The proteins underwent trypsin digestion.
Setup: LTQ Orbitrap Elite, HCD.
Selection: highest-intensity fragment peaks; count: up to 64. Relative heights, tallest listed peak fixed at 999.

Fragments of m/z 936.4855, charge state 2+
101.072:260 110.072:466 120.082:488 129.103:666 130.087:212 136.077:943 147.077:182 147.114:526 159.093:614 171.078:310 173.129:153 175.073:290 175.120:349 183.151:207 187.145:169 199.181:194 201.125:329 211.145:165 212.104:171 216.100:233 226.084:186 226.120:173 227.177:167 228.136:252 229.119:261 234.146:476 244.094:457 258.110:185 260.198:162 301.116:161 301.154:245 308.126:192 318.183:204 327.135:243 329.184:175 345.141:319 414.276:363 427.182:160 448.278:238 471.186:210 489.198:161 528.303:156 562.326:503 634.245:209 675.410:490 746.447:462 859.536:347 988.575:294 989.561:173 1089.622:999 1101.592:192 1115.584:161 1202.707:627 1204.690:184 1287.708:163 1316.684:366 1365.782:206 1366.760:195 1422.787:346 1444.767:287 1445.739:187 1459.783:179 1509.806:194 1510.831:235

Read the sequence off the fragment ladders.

The 2+ precursor at m/z 936.4855 corresponds to a neutral mass of 1870.956 Da.

y ladder from the C-terminus, baseline water + proton = 19.018:
y1 147.114: +128.096 = K
y2 234.146: +87.032 = S
y4 448.278: +214.132 = maybe L/I + T; order not shown
y5 562.326: +114.048 = N
y6 675.410: +113.084 = L/I
y7 746.447: +71.037 = A
y8 859.536: +113.089 = L/I
y9 988.575: +129.039 = E
y10 1089.622: +101.047 = T
y11 1202.707: +113.085 = L/I
y12 1365.782: +163.075 = Y
y13 1422.787: +57.005 = G
y14 1509.806: +87.019 = S
Step from the last y ion to MH+: 362.16 = a gap, left open

Result: [gap 362.16]SGYLTELALN[gap 214.132]SK, incomplete where a mass is shown. L = Leu or Ile.

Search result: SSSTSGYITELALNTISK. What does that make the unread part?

SSST weighs 362.144, for the gap of 362.16.
TI weighs 214.132, for the gap of 214.132.
The whole peptide comes to 1870.952 Da, against 1870.956 measured.

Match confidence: 99%
Peaks accounted for: {"147.114": "y1 +K", "234.146": "y2 +S", "448.278": "y4 +TI", "562.326": "y5 +N", "675.410": "y6 +L", "746.447": "y7 +A", "859.536": "y8 +L", "988.575": "y9 +E", "1089.622": "y10 +T", "1202.707": "y11 +I", "1365.782": "y12 +Y", "1422.787": "y13 +G", "1509.806": "y14 +S", "175.073": "b2 +SS", "129.103": "y1-H2O", "130.087": "y1-NH3", "244.094": "b3-H2O", "345.141": "b4-H2O", "489.198": "b6-H2O", "147.077": "a2", "173.129": "int IS-CO", "201.125": "int IS", "216.100": "int NT", "228.136": "int LN", "308.126": "int SGY", "329.184": "int LNT", "136.077": "immonium Y"}